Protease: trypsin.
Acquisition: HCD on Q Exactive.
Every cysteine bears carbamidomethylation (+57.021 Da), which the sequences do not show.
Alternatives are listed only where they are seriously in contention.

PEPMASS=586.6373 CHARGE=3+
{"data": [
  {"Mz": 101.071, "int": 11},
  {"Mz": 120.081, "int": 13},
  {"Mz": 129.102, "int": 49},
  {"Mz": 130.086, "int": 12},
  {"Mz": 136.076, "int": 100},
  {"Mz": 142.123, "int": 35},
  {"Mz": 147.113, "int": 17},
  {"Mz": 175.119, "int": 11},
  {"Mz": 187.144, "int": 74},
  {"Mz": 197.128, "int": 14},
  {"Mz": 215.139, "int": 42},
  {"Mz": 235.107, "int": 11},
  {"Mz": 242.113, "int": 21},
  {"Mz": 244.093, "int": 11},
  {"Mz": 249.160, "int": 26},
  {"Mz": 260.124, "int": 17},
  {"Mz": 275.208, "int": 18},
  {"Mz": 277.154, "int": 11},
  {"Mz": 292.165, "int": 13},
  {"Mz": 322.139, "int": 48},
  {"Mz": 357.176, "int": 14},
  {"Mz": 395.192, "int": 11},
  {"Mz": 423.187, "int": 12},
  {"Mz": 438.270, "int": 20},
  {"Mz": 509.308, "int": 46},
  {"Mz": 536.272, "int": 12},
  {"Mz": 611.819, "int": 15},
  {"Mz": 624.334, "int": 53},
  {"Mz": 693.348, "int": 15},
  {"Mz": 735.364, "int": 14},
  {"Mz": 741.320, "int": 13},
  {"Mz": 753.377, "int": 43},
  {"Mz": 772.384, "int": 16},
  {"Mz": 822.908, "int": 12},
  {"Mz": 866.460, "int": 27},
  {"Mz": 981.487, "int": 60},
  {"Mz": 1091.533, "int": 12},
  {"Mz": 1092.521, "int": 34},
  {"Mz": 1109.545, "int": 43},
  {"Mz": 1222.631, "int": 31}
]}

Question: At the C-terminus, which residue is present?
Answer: K (lysine).

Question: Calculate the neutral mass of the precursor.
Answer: Using (m/z − 1.00728) × 3, the mass is 1756.890 Da.

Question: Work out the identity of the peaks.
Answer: 147.11 = y1, 275.21 = y2, 438.27 = y3, 509.31 = y4, 624.33 = y5, 753.38 = y6, 866.46 = y7, 981.49 = y8, 1109.55 = y9, 1222.63 = y10, 611.82 = y10 2+, 693.35 = y11 2+, 772.38 = y13 2+, 822.91 = y14 2+, 215.14 = b2, 536.27 = b5, 129.10 = y1-H2O, 130.09 = y1-NH3, 735.36 = y6-H2O, 1091.53 = y9-H2O, 1092.52 = y9-NH3, 197.13 = b2-H2O, 187.14 = a2, 235.11 = AY internal, 242.11 = TSA-H2O internal, 244.09 = QD internal, 249.16 = YL-CO internal, 260.12 = TSA internal, 277.15 = YL internal, 292.17 = YK internal, 322.14 = SAY internal, 357.18 = LQD internal, 423.19 = TSAY internal, 101.07 = immonium Q, 136.08 = immonium Y

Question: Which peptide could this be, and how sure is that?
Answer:
- ITSAYLQDIEN[Deamidated]AYKK 99%

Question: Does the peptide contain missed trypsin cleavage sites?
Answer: 1 missed: after K14.